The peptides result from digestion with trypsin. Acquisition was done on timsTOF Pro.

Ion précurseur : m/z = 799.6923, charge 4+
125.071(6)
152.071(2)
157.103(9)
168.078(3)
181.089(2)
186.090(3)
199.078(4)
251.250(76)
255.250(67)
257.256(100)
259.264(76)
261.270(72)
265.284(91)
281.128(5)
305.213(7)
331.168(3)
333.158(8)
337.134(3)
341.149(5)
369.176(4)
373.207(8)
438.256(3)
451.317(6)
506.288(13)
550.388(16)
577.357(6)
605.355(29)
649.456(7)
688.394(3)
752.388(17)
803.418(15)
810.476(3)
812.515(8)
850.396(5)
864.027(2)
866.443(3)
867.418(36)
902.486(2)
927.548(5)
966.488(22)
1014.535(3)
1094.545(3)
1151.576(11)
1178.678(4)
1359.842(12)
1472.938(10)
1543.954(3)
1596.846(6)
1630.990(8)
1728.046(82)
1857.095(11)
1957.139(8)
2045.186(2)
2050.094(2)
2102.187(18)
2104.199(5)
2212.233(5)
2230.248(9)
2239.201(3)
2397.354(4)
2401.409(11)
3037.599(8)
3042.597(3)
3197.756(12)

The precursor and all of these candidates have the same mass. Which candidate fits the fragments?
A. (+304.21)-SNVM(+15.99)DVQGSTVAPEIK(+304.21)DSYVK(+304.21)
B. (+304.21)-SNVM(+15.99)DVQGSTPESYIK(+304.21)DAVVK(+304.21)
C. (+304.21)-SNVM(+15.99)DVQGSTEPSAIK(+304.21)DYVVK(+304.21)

Best fit: C

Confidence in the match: very high, 99%
Assigned peaks: 451.317 [y1], 550.388 [y2], 649.456 [y3], 812.515 [y4], 927.548 [y5], 1359.842 [y6], 1472.938 [y7], 1543.954 [y8], 1630.990 [y9], 1728.046 [y10], 1857.095 [y11], 2045.186 [y13], 2102.187 [y14], 2230.248 [y15], 506.288 [b2], 605.355 [b3], 752.388 [b4], 867.418 [b5], 966.488 [b6], 1094.545 [b7], 1151.576 [b8], 2212.233 [y15-H2O], 688.394 [b4-CH4SO], 803.418 [b5-CH4SO], 850.396 [b5-NH3], 902.486 [b6-CH4SO], 577.357 [a3], 305.213 [whole tag]